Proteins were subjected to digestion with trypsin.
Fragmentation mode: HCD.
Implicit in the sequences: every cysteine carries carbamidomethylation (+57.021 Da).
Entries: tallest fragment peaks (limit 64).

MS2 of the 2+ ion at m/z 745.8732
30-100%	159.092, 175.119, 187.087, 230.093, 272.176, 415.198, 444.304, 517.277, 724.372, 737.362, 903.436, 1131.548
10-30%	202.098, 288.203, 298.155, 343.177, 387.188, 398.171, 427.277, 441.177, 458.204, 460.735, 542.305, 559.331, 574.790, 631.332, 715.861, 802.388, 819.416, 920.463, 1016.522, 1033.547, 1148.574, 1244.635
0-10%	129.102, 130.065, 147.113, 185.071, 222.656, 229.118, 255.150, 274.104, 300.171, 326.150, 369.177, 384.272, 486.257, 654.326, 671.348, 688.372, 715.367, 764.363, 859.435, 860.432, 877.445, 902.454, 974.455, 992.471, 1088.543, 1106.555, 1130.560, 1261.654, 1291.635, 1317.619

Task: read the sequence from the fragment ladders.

The 2+ precursor at m/z 745.8732 corresponds to a neutral mass of 1489.732 Da.

For the y series, read from the C-terminus and start from water plus a proton (19.018):
y1 175.119: +156.101 = R
y3 444.304: +269.185 = possibly L/I + R
y4 559.331: +115.027 = D
y5 688.372: +129.041 = E
y6 819.416: +131.044 = M
y7 920.463: +101.047 = T
y8 1033.547: +113.084 = L/I
y9 1148.574: +115.027 = D
y10 1261.654: +113.080 = L/I
Gap from the last y ion to MH+: 229.09 = possibly D + N

Start at 1.007 (a proton) and follow the b series from the N-terminus:
b? 230.093: +229.086 = possibly D + N
b? 343.177: +113.084 = L/I
b? 458.204: +115.027 = D

Together the steps give [229.086]LDLTMED[269.185]R, with each open stretch written as its mass. Each L may be isoleucine.

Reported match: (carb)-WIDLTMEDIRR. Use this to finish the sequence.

Gap 229.086 -> (carb)-W (229.085)
Gap 269.185 -> IR (269.185)
The whole peptide comes to 1489.735 Da, against 1489.732 measured.

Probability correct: 99%
Fragment annotation:
ion	m/z
Imm-W	159.09
y1	175.12
a1	202.10
ID internal	229.12
b1	230.09
b2	343.18
y3-17	427.28
y3	444.30
b3	458.20
y7^2+	460.74
y8^2+	517.28
y4-17	542.31
y4	559.33
y9^2+	574.79
y10^2+	631.33
b5-18	654.33
y5-17	671.35
y5	688.37
prec-17^2+	737.36
y6-17	802.39
y6	819.42
y7-18	902.45
y7-17	903.44
y7	920.46
y8-17	1016.52
y8	1033.55
y9-18	1130.56
y9-17	1131.55
y9	1148.57
y10-17	1244.64
y10	1261.65